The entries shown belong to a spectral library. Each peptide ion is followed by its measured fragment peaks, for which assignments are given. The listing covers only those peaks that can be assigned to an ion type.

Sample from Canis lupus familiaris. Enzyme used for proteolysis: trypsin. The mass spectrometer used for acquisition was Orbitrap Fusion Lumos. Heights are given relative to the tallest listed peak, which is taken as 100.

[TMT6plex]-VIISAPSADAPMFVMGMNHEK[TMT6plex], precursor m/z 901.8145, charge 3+
230.170 46 tag ion
301.244 22 a1
329.238 44 b1
371.156 43 PSAD internal
376.276 44 y1
378.714 11 y4(2+)
442.323 52 b2
505.319 38 y2
555.407 48 b3
624.429 21 b4-18
642.379 23 y3
642.440 58 b4
695.467 29 b5-18
713.478 100 b5
756.421 49 y4
897.568 14 b7
1083.625 55 b9
1154.661 42 b10
Chance of being right: 90%

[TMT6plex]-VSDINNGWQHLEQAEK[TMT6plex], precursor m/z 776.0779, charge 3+
110.072 58 imm(H)
159.091 31 imm(W)
230.170 100 tag ion
301.244 19 a1
329.237 15 b1
376.276 61 y1
505.317 25 y2
531.297 62 b3
576.355 53 y3
644.378 28 b4
687.390 17 y4-17
690.851 19 b10(2+)
704.413 27 y4
758.424 31 b5
833.458 82 y5
872.464 21 b6
929.488 80 b7
946.540 63 y6
1083.600 42 y7
1087.572 40 a8
1115.571 32 b8
1215.629 14 a9
1243.630 62 b9
Chance of being right: 99%

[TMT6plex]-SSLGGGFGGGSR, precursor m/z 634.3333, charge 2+
120.081 19 imm(F)
158.092 27 y1-17
175.118 45 y1
230.169 100 tag ion
245.124 22 y2-17
289.206 26 a1
302.146 17 y3-17
317.202 38 b1
376.238 12 a2
404.234 39 b2
416.188 20 y5-17
489.324 25 a3
517.319 31 b3
574.340 23 b4
625.328 50 precursor-18(2+)
631.362 31 b5
637.305 11 y7
688.384 84 b6
694.327 13 y8
734.327 13 y9-17
751.349 50 y9
807.458 30 a7
835.453 30 b7
864.433 28 y10
892.475 37 b8
949.497 24 b9
951.465 57 y11
1006.518 20 b10
Chance of being right: 99%